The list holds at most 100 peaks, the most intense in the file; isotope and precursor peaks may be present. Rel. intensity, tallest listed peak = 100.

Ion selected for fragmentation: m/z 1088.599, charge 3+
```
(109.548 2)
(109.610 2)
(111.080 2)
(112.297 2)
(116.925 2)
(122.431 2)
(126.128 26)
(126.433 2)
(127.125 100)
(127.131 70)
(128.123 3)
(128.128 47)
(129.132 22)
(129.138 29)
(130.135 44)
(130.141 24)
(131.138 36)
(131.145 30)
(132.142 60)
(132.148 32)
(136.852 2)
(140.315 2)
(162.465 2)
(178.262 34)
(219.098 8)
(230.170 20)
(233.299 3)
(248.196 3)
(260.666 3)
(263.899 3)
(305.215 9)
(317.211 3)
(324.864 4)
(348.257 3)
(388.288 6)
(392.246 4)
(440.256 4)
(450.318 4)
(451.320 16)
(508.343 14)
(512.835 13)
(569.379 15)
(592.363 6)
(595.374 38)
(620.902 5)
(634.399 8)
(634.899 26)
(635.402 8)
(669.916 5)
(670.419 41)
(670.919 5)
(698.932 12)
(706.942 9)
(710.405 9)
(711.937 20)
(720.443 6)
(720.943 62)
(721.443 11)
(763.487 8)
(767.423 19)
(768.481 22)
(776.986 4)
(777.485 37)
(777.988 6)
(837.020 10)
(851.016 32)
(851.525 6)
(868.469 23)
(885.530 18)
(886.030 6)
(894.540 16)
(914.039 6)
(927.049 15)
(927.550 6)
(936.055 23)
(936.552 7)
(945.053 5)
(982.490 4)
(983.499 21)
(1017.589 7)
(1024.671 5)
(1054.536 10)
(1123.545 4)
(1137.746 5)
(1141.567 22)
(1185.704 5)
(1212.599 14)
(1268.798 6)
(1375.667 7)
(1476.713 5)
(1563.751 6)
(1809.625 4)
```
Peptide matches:
1. (tmtpro)-SSLK(tmtpro)LMATLFSTYASADTGDSGK(tmtpro)	99%
Modifications: a TMTpro tag on the N-terminus, a TMTpro tag on K4 and a TMTpro tag on K23
Calculated mass: 3262.7577 Da
Intensity explained: 83%
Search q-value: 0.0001
Precursor neutral mass: 3262.775 Da
Order not shown by the fragments: S2-L3
Fragment assignments:
* 451.32 = y1
* 508.34 = y2
* 595.37 = y3
* 710.41 = y4
* 767.42 = y5
* 868.47 = y6
* 983.50 = y7
* 1054.54 = y8
* 1141.57 = y9
* 1212.60 = y10
* 1375.67 = y11
* 1476.71 = y12
* 1563.75 = y13
* 392.25 = b1
* 592.36 = b3
* 1024.67 = b4
* 512.84 = b4^2
* 1137.75 = b5
* 569.38 = b5^2
* 1268.80 = b6
* 634.90 = b6^2
* 670.42 = b7^2
* 720.94 = b8^2
* 777.49 = b9^2
* 851.02 = b10^2
* 894.54 = b11^2
* 945.05 = b12^2
* 1123.55 = y9-H2O
* 711.94 = b8-H2O^2
* 768.48 = b9-H2O^2
* 885.53 = b11-H2O^2
* 936.06 = b12-H2O^2
* 1017.59 = b13-H2O^2
* 305.22 = whole tag
* 126.13 = reporter
* 127.13 = reporter
* 127.13 = reporter
* 128.12 = reporter
* 128.13 = reporter
* 129.13 = reporter
* 129.14 = reporter
* 130.14 = reporter
* 130.14 = reporter
* 131.14 = reporter
* 131.15 = reporter
* 132.14 = reporter
* 132.15 = reporter
* 635.40 = b6^2+i
* 670.92 = b7^2+i
* 721.44 = b8^2+i
* 777.99 = b9^2+i
* 886.03 = b11-H2O^2+i
* 936.55 = b12-H2O^2+i

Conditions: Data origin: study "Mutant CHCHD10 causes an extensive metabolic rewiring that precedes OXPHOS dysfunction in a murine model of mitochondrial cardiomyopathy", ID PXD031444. Material from Mus musculus was analysed. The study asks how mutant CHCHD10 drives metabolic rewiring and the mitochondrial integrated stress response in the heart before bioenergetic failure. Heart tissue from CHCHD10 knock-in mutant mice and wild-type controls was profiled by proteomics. Recorded for this sample: material: heart. Proteins were cut into peptides with trypsin. The fragmentation method was HCD, and the measurements were made on Orbitrap Fusion Lumos.